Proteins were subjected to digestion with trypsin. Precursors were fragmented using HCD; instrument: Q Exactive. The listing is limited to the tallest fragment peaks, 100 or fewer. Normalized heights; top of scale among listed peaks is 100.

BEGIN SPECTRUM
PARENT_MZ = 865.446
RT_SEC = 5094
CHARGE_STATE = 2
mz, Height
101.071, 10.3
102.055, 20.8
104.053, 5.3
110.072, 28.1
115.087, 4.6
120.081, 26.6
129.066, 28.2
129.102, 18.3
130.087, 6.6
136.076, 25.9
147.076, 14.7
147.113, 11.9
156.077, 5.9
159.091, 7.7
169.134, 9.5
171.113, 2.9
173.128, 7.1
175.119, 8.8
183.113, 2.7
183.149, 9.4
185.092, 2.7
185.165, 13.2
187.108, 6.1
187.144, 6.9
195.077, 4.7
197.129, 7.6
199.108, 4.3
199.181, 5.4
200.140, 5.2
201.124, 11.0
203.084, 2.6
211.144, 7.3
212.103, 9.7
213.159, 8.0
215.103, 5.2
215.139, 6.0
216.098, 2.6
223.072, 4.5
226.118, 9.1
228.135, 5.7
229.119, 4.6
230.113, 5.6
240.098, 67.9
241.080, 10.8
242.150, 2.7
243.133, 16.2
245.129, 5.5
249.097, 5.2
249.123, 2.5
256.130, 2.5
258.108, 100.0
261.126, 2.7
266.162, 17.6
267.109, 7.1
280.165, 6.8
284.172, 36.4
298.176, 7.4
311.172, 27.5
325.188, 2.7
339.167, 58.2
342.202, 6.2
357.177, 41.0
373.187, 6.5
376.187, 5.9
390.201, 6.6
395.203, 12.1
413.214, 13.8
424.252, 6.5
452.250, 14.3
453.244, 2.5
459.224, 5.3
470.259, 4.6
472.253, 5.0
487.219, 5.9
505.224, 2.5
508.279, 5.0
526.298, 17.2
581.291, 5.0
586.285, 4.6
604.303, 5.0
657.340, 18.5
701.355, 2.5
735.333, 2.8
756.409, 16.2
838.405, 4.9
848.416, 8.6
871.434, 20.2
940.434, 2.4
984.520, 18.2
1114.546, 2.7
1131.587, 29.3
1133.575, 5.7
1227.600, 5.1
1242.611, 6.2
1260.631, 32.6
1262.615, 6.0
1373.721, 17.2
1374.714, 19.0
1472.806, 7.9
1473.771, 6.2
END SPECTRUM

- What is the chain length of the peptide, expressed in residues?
  A total of 14 residues.

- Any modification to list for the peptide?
  No, none.

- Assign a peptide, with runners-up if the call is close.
  EQVIEFLDVMLEHK - 99%

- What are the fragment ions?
  101.07 is immonium Q, 102.06 is a1, 104.05 is immonium M, 110.07 is immonium H, 120.08 is immonium F, 129.10 is y1-H2O, 130.09 is y1-NH3, 147.11 is y1, 185.17 is int(VI-CO), 187.11 is int(DV-CO), 200.14 is int(QV-CO), 201.12 is int(LD-CO), 213.16 is int(VI), 215.10 is int(DV), 215.14 is int(IE-CO), 228.14 is int(QV), 229.12 is int(LD), 230.11 is a2, 240.10 is b2-H2O, 241.08 is b2-NH3, 243.13 is int(IE), 249.10 is int(EH-H2O), 258.11 is b2, 266.16 is y2-H2O, 267.11 is int(EH), 284.17 is y2, 339.17 is b3-H2O, 342.20 is int(VIE), 357.18 is b3, 376.19 is int(FLD), 390.20 is int(IEF), 395.20 is y3-H2O, 413.21 is y3, 452.25 is b4-H2O, 459.22 is int(LDVM), 470.26 is b4, 526.30 is y4, 581.29 is b5-H2O, 657.34 is y5, 756.41 is y6, 871.43 is y7, 984.52 is y8, 1131.59 is y9, 1242.61 is y10-H2O, 1260.63 is y10, 1373.72 is y11, 1374.71 is y11 13C

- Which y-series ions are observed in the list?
  y1, y2, y3, y4, y5, y6, y7, y8, y9, y10 and y11.